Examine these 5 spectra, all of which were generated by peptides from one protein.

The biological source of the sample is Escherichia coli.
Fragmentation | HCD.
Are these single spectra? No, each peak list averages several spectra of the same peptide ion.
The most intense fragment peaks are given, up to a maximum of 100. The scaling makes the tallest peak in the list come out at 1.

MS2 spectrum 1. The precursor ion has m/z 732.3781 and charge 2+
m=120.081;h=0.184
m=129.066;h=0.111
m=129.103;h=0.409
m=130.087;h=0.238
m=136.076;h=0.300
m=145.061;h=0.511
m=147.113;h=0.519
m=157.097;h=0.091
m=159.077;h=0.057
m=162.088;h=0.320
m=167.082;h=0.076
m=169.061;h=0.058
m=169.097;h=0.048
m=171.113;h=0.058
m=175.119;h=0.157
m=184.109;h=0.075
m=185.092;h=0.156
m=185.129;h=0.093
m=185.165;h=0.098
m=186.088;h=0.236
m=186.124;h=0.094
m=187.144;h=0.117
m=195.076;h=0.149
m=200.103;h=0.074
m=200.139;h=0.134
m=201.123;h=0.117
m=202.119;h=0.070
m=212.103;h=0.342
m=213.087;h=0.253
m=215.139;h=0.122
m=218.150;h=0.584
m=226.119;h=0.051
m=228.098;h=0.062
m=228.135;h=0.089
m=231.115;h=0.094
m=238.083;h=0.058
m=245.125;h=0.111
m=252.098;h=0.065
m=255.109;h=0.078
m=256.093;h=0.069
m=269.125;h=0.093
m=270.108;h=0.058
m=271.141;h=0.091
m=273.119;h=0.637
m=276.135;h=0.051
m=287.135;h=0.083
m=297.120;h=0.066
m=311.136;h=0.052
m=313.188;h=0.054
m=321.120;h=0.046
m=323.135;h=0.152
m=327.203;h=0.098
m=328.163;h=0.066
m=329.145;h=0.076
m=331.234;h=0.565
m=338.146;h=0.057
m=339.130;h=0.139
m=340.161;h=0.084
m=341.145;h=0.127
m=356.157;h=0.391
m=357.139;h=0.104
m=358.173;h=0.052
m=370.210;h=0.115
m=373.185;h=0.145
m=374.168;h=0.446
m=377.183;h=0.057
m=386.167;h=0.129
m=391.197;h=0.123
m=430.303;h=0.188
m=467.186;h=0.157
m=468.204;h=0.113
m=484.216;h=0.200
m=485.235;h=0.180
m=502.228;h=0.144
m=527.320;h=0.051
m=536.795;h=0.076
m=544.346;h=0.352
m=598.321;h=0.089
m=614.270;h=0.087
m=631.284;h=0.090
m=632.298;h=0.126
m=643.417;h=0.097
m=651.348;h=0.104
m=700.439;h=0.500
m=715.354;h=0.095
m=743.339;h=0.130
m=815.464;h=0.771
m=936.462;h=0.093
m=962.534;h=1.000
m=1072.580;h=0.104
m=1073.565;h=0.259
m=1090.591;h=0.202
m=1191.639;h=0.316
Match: SGQTQFN[Deamidated]GVNVLAK (99%)
Peak labels: 147.113: y1, 218.150: y2, 331.234: y3, 430.303: y4, 544.346: y5, 643.417: y6, 700.439: y7, 815.464: y8, 962.534: y9, 1090.591: y10, 1191.639: y11, 145.061: b2, 273.119: b3, 374.168: b4, 502.228: b5, 129.103: y1-H2O, 130.087: y1-NH3, 200.139: y2-H2O, 201.123: y2-NH3, 527.320: y5-NH3, 1073.565: y10-NH3, 651.348: y12-H2O^2+, 255.109: b3-H2O, 256.093: b3-NH3, 356.157: b4-H2O, 357.139: b4-NH3, 484.216: b5-H2O, 631.284: b6-H2O, 245.125: a3, 157.097: int GV, 185.129: int LA, 186.088: int GQ, 269.125: int GQT-H2O, 271.141: int GVN, 276.135: int QF, 287.135: int GQT, 313.188: int VNV, 327.203: int NVL, 340.161: int QTQ-H2O, 358.173: int QTQ, 370.210: int GVNV, 377.183: int TQF, 386.167: int N[Deamidated]GVN, 120.081: imm(F)

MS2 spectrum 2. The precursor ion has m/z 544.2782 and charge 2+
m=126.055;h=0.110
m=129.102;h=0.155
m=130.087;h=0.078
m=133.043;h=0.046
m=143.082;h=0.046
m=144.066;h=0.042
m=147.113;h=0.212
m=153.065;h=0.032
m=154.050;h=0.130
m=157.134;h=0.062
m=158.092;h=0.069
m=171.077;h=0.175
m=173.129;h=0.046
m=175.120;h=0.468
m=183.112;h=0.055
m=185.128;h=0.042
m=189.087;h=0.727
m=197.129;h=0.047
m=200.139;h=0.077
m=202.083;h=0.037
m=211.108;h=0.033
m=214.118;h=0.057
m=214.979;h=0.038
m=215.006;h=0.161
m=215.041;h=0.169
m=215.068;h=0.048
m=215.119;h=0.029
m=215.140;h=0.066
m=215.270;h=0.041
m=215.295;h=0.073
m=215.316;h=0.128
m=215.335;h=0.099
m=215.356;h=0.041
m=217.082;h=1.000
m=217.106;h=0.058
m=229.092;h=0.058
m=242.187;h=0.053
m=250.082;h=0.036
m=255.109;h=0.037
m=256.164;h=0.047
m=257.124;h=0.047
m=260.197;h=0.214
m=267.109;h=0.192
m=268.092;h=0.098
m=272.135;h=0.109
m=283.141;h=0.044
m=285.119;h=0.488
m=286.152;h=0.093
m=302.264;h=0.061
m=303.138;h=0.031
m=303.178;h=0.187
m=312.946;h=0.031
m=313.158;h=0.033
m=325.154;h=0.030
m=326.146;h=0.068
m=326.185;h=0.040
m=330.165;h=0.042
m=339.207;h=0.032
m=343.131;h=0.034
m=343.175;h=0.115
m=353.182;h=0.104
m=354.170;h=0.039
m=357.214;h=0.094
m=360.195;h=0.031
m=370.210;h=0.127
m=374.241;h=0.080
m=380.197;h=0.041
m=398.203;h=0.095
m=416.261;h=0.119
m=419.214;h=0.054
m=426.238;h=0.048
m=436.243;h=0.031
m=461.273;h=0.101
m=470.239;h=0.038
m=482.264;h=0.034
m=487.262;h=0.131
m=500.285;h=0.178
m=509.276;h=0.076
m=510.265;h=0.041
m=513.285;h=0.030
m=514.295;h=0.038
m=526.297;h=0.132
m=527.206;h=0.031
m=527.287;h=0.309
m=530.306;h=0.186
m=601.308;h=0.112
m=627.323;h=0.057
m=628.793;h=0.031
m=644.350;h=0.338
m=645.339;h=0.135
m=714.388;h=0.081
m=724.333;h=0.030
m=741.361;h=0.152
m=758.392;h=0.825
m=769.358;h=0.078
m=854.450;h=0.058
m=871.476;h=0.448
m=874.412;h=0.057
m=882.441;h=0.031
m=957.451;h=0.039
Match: SEINNNLQR (99%)
Peak labels: 175.120: y1, 303.178: y2, 416.261: y3, 530.306: y4, 644.350: y5, 758.392: y6, 871.476: y7, 436.243: y7^2+, 217.082: b2, 330.165: b3, 158.092: y1-NH3, 286.152: y2-NH3, 513.285: y4-NH3, 627.323: y5-NH3, 741.361: y6-NH3, 854.450: y7-NH3, 189.087: a2, 229.092: int NN, 343.131: int NNN, 470.239: int NNLQ

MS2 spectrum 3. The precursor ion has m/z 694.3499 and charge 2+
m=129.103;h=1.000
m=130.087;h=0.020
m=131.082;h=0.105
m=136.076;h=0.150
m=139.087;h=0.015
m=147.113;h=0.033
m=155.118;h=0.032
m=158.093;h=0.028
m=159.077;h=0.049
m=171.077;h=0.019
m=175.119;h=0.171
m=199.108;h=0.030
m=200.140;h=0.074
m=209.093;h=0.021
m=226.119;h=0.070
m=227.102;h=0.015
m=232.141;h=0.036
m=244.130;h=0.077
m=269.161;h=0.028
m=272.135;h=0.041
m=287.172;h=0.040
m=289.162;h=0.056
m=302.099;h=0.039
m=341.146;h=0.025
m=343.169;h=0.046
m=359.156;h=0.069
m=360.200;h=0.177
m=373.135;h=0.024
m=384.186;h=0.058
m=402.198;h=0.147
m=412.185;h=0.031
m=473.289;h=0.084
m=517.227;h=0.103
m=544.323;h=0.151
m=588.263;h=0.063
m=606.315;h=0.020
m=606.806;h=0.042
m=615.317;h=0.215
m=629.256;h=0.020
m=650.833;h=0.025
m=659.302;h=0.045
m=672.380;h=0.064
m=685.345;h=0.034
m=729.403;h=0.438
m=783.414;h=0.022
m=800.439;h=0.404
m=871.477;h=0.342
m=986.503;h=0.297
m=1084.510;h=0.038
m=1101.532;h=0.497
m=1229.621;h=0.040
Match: SAKDDAAGQAIANR (99%)
Peak labels: 175.119: y1, 289.162: y2, 360.200: y3, 473.289: y4, 544.323: y5, 672.380: y6, 729.403: y7, 800.439: y8, 871.477: y9, 986.503: y10, 1101.532: y11, 1229.621: y12, 615.317: y12^2+, 650.833: y13^2+, 159.077: b2, 287.172: b3, 402.198: b4, 517.227: b5, 588.263: b6, 659.302: b7, 158.093: y1-NH3, 272.135: y2-NH3, 343.169: y3-NH3, 783.414: y8-NH3, 1084.510: y11-NH3, 606.315: y12-H2O^2+, 606.806: y12-NH3^2+, 269.161: b3-H2O, 384.186: b4-H2O, 131.082: a2, 685.345: precursor-H2O^2+, 200.140: int AK, 244.130: int KD, 302.099: int DDA, 359.156: int KDD, 373.135: int DDAA

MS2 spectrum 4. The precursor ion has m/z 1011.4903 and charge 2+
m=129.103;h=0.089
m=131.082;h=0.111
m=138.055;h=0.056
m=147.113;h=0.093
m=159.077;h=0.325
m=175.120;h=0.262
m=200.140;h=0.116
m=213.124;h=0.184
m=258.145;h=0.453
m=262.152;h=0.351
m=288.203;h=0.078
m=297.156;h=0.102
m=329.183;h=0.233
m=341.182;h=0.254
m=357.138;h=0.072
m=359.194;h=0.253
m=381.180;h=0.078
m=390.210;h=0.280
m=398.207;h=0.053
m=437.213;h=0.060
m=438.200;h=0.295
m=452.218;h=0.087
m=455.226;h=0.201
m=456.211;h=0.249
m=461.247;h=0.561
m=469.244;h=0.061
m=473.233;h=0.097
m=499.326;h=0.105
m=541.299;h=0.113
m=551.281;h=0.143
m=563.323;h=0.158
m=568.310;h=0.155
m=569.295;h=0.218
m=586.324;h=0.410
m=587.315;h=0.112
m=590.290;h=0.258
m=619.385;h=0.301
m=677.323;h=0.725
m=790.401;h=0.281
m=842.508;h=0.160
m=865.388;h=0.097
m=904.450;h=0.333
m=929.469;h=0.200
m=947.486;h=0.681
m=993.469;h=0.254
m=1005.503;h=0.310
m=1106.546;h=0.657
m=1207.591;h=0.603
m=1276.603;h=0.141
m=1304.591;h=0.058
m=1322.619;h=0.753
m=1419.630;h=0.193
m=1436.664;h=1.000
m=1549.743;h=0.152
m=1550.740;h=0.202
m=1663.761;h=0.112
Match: SAVTNLNN[Deamidated]TTTNLSEAQSR (98%)
Peak labels: 175.120: y1, 262.152: y2, 390.210: y3, 461.247: y4, 590.290: y5, 677.323: y6, 790.401: y7, 904.450: y8, 1005.503: y9, 1106.546: y10, 1207.591: y11, 1322.619: y12, 1436.664: y13, 1549.743: y14, 159.077: b2, 258.145: b3, 359.194: b4, 473.233: b5, 586.324: b6, 1419.630: y13-NH3, 341.182: b4-H2O, 455.226: b5-H2O, 456.211: b5-NH3, 568.310: b6-H2O, 569.295: b6-NH3, 131.082: a2, 329.183: int TNL, 1550.740: y14 isotope

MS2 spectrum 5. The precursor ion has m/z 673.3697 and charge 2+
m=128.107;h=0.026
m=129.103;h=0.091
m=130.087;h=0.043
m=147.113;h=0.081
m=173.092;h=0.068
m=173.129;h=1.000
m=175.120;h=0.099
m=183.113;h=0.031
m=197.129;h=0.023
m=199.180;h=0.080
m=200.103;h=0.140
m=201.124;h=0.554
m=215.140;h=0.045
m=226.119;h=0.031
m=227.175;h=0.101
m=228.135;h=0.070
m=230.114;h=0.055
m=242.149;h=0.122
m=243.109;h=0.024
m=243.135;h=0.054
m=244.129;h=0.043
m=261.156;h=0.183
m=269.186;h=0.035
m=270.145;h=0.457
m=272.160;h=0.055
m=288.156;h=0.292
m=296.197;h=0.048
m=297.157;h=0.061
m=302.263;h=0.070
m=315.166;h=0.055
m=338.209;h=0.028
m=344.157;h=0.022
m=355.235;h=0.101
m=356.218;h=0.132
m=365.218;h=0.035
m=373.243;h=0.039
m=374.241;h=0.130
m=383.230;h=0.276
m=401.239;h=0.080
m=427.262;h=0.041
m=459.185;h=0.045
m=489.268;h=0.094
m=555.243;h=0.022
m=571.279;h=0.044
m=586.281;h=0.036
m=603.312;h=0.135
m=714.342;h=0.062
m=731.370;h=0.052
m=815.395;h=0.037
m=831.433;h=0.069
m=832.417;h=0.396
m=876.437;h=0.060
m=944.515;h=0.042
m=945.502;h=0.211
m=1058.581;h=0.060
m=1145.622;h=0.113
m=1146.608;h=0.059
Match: SLSLITQNN[Deamidated]INK (95%)
Peak labels: 147.113: y1, 261.156: y2, 374.241: y3, 489.268: y4, 603.312: y5, 731.370: y6, 832.417: y7, 945.502: y8, 1058.581: y9, 1145.622: y10, 201.124: b2, 288.156: b3, 401.239: b4, 129.103: y1-H2O, 130.087: y1-NH3, 244.129: y2-NH3, 586.281: y5-NH3, 714.342: y6-NH3, 815.395: y7-NH3, 183.113: b2-H2O, 270.145: b3-H2O, 383.230: b4-H2O, 173.129: a2, 373.243: a4, 197.129: int IT-H2O, 199.180: int LI-CO, 215.140: int IT, 227.175: int LI, 228.135: int IN, 230.114: int TQ, 243.109: int QN, 344.157: int TQN, 459.185: int TQNN[Deamidated], 1146.608: y10 isotope

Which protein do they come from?
Flagellin (fliC, P04949).

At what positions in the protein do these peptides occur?
SLSLITQNNINK (9-20), SAKDDAAGQAIANR (40-53), SEINNNLQR (83-91), SGQTQFNGVNVLAK (127-140), SAVTNLNNTTTNLSEAQSR (437-455).

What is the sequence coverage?
68 of the 498 residues, or 14%.